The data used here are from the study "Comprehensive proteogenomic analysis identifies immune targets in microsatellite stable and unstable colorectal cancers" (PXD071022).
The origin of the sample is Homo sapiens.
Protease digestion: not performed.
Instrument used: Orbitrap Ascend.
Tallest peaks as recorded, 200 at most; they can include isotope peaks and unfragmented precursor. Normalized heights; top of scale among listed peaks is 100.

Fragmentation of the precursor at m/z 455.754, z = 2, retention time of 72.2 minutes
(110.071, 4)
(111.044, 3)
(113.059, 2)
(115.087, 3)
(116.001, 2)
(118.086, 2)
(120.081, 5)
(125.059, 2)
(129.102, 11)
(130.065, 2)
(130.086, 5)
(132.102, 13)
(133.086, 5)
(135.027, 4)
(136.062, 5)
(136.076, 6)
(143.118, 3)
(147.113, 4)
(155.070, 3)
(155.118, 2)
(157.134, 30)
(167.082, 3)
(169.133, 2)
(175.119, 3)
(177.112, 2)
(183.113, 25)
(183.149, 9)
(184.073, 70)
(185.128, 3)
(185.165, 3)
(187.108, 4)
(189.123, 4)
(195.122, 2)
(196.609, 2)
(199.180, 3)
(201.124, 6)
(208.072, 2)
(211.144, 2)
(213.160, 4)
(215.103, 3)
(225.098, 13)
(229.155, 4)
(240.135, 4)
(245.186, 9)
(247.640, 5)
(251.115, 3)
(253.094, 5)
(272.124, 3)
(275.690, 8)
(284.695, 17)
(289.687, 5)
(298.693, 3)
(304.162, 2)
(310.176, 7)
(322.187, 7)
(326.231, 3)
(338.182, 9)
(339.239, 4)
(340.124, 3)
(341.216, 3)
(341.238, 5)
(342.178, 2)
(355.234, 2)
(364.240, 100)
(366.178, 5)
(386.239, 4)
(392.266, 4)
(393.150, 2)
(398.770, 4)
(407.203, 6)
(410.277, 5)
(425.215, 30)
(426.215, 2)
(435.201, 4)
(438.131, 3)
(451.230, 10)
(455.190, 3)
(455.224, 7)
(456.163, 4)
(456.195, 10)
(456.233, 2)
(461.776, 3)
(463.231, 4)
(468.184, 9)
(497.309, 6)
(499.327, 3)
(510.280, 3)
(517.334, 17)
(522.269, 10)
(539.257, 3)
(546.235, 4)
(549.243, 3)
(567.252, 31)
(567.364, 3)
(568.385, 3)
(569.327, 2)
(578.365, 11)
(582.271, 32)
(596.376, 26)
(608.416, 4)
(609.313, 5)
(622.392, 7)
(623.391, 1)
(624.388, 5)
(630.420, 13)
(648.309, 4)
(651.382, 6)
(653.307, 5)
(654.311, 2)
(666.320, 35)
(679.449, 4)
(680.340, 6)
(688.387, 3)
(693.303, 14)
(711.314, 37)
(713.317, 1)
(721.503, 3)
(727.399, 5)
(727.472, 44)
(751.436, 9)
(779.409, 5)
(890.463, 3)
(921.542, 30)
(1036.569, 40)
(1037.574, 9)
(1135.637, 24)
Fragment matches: 110.071: imm(H), 132.102: y1, 225.098: b2, 245.186: y2, 338.182: b3, 407.203: b4-H2O, 425.215: b4, 426.215: b4 isotope, 522.269: b5, 648.309: b7-H2O, 666.320: b7, 779.409: b8
ID: SHLSPGSII (90%)
Molecular formula: C40H67N11O13
Calculated monoisotopic mass: 909.4920 Da
Share of listed intensity explained: 13%
Bond coverage: 6 of 8
Protein: Nuclear receptor corepressor 2 (NCOR2, Q9Y618)
Location: 51-59
Precursor neutral mass: 909.493 Da
Residues the ladder does not order: S1-H2, G6-S7
Likely also present: EVVDGLEKAIYK (3+), giving 147.113: y1, 310.176: y2, 622.392: y5, 751.436: y6, 921.542: y8, 1036.569: y9, 1135.637: y10